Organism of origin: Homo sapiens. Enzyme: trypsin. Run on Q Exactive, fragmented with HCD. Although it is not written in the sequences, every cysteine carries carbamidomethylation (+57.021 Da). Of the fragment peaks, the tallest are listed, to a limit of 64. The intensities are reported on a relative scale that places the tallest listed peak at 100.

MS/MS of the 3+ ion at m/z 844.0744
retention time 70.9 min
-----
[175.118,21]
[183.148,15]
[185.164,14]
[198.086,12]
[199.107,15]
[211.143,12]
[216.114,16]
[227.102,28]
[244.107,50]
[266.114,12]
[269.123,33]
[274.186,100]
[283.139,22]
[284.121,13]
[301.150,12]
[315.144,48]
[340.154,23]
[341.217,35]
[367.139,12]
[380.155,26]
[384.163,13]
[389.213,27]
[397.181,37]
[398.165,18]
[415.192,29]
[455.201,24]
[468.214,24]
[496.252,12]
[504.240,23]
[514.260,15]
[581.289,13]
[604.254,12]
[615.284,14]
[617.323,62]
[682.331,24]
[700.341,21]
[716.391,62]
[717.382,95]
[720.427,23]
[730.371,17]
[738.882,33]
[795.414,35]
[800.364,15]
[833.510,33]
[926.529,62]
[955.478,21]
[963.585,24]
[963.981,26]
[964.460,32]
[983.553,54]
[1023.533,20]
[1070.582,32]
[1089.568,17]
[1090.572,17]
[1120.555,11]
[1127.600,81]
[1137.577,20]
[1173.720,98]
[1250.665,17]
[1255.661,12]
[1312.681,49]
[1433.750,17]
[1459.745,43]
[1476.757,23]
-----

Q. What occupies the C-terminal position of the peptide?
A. R = arginine.

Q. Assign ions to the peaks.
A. 175.118 (y1 +R); 274.186 (y2 +V); 389.213 (y3 +D); 504.240 (y4 +D); 617.323 (y5 +L); 716.391 (y6 +V); 926.529 (y8 +PI); 983.553 (y9 +G); 1070.582 (y10 +S); 1127.600 (y11 +G); 1255.661 (y12 +Q); 1312.681 (y13 +G); 1459.745 (y14 +F); 730.371 (y14++); 963.981 (y19++); 244.107 (b2 +GW); 315.144 (b3 +A); 604.254 (b6 +MSA); 955.478 (y19-NH3++); 216.114 (a2); 183.148 (internal PI-CO); 211.143 (internal PI); 269.123 (internal PGN); 615.284 (internal PGNAQF)

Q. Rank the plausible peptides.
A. GWAMSAPGNAQFGQGSGPIVLDDVR
Conf.: confident

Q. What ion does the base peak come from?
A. m/z 274.186 = y2; the last 2 residues (VR), charge 1+.